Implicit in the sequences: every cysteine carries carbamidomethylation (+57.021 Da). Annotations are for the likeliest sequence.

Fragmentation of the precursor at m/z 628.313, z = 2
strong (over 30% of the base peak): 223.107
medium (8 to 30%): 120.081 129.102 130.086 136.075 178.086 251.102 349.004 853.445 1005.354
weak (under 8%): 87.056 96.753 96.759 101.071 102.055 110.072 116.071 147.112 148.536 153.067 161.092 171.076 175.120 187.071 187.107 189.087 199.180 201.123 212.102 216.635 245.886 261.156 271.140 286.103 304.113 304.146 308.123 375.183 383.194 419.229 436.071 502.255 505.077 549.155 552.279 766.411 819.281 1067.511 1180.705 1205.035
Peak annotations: {"147.112": "y1 +K", "419.229": "y4 +NGT", "766.411": "y7 +SLF", "853.445": "y8 +S", "189.087": "b2 +TS", "304.113": "b3 +D", "129.102": "y1-H2O", "130.086": "y1-NH3", "171.076": "b2-H2O", "286.103": "b3-H2O", "161.092": "a2", "87.056": "imm(N)", "120.081": "imm(F)"}
First choice: TSDVSSLFNGTK
How sure: 0.99
Chemical formula: C53H86N14O21; Matched intensity: 26%; Source protein: Ras-GAP domain-containing protein (TRIADDRAFT_37304, B3RR54); Location: 1334-1345; Observed mass: 1254.611 Da; Residues whose order the peaks leave open: T1-S2, S6-F8, N9-T11

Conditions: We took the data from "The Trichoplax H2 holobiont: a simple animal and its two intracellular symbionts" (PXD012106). The sample was prepared from Trichoplax sp. H2. Enzyme used for proteolysis: trypsin. Measured on Q Exactive (HCD).